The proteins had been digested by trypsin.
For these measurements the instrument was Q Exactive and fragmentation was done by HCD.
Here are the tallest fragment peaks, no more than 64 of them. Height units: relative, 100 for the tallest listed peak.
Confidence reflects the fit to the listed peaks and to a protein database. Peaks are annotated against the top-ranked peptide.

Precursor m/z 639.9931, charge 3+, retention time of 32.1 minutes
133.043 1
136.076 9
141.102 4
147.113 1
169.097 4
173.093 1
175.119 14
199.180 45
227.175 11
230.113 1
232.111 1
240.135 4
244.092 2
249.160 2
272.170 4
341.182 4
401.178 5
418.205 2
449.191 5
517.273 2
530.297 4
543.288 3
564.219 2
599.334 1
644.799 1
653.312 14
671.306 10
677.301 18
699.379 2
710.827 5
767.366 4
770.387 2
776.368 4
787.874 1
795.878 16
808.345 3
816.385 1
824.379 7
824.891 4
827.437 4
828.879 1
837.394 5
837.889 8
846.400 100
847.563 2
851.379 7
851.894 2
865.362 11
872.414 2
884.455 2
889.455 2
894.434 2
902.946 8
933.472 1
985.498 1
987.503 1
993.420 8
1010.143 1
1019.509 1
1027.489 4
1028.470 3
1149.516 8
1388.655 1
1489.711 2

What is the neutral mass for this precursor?
1916.957 Da, which is the difference m/z − 1.00728 multiplied by 3.

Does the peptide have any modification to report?
Yes, this peptide has carbamidomethylation on C13.

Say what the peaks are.
846.400	y15^2
199.180	a2
677.301	y5
795.878	y14^2
653.312	y11^2
175.119	y1
227.175	b2
865.362	y7
837.889	y15-17^2
902.946	y16^2
1149.516	y10
993.420	y8
710.827	y12^2
401.178	y3-17
837.394	y15-18^2
767.366	y13^2
808.345	y6
894.434	y16-17^2
418.205	y3
517.273	y4
244.092	int NE
644.799	y11-17^2
133.043	imm(C(cam))

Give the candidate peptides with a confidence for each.
  LITGLDRGVQGMC[Carbamidomethyl]VNER	very high, 99%

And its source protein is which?
peptidylprolyl isomerase (LOC106601011, A0A1S3R9A4), residues 81 to 97; it is shared, with other genes numbering 1.

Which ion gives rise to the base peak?
Ion: y15^2. m/z: 846.400. Corresponds to the last 15 residues (TGLDRGVQGMCVNER), charge 2+.

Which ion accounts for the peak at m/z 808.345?
The peak at m/z 808.345 comes from y6, that is, the last 6 residues (MCVNER), charge 1+.